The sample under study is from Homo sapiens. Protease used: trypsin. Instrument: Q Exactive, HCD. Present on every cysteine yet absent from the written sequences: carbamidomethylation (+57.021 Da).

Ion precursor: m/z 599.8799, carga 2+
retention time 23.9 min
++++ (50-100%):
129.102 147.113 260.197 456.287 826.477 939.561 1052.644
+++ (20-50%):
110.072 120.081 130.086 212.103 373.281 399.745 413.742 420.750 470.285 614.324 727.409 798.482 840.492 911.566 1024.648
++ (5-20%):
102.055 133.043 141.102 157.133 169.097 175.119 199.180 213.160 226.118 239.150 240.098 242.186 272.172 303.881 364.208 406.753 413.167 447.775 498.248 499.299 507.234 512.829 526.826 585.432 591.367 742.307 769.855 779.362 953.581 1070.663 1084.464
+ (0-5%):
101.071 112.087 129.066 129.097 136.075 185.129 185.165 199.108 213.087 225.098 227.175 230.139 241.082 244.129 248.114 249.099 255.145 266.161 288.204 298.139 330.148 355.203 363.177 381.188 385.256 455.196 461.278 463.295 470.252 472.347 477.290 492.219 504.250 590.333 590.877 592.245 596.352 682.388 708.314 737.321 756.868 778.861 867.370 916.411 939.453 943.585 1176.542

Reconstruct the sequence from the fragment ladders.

The precursor sits at m/z 599.8799 with charge 2+, so the neutral mass is 1197.745 Da.

Here is the y series, read from the C-terminus and starting from water plus a proton (19.018):
y1 147.113: +128.095 = K
y2 260.197: +113.084 = L/I
y3 373.281: +113.084 = L/I
y4 472.347: +99.066 = V
y5 585.432: +113.085 = L/I
y 943.585: +358.153 = an open gap
MH+ minus the last y ion: 255.17 = a gap, perhaps R + V

b-ion series, N-terminus onward, starting at 1.007 (a proton):
b 499.299: +498.292 = an open gap
b 614.324: +115.025 = D
b 727.409: +113.085 = L/I
b 826.477: +99.068 = V
b 939.561: +113.084 = L/I
b 1052.644: +113.083 = L/I
Spacing between the final b ion and MH+ minus water: 128.10 = K

Across the two ladders, b 499.299 to the complement of y 943.585: 243.12 = a gap, perhaps D + K, or R + S

So far the sequence reads <gap 255.17><gap 243.12>DLVLLK, with masses in place of the unread parts. Leu and Ile weigh the same, so both are written L.

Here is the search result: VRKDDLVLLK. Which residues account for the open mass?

255.17 Da is VR, whose residues add up to 255.170.
243.12 Da is KD, whose residues add up to 243.122.
Whole peptide: calculated 1197.745 Da, measured 1197.745.

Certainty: firm
Marked peaks:
Imm-R-NH3: 112.087
y1-H2O+: 129.102
y1-NH3+: 130.086
y1+: 147.113
int LV-CO: 185.165
int LL-CO: 199.180
int LV: 213.160
int LL: 227.175
b2-NH3+: 239.150
y2-H2O+: 242.186
int KD: 244.129
y2+: 260.197
b6-H2O++: 355.203
b6++: 364.208
y3+: 373.281
b7++: 413.742
b8-H2O++: 461.278
b8++: 470.285
y4+: 472.347
b4+: 499.299
b9++: 526.826
y5+: 585.432
precursor-H2O++: 590.877
precursor-NH3++: 591.367
b5+: 614.324
b6+: 727.409
a7+: 798.482
b7+: 826.477
a8+: 911.566
b8+: 939.561
y8+: 943.585
a9+: 1024.648
b9+: 1052.644